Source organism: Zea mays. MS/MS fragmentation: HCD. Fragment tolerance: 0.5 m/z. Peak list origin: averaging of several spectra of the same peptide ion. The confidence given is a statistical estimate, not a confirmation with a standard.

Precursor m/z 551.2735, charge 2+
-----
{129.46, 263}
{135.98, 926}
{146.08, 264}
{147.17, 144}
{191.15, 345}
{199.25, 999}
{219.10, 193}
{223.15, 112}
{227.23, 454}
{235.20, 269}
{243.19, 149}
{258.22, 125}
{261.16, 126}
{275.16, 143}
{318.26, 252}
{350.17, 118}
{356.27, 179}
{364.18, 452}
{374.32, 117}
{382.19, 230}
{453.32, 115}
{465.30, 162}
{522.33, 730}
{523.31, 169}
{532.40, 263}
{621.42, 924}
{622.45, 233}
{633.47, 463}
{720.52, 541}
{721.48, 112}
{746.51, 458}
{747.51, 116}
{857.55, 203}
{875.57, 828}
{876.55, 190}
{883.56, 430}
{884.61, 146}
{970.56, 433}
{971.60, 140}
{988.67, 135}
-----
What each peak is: 135.98 (immonium Y) | 147.17 (y1) | 191.15 (a2) | 219.10 (b2) | 243.19 (y2-H2O) | 261.16 (y2) | 318.26 (y3) | 364.18 (b3-H2O) | 382.19 (b3) | 453.32 (a4) | 465.30 (y4) | 522.33 (y5) | 523.31 (y5 iso1) | 621.42 (y6) | 622.45 (y6 iso1) | 720.52 (y7) | 721.48 (y7 iso1) | 883.56 (y8) | 884.61 (y8 iso1) | 970.56 (y9) | 971.60 (y9 iso1)
Peptide: MSYVVGFGNK
Confidence: near certain, 99%
Mods: none | Formula: C50H76N12O14S | Theoretical neutral mass: 1100.5325 Da | Bond coverage: 9 of 9 | Residues the ladder does not order: none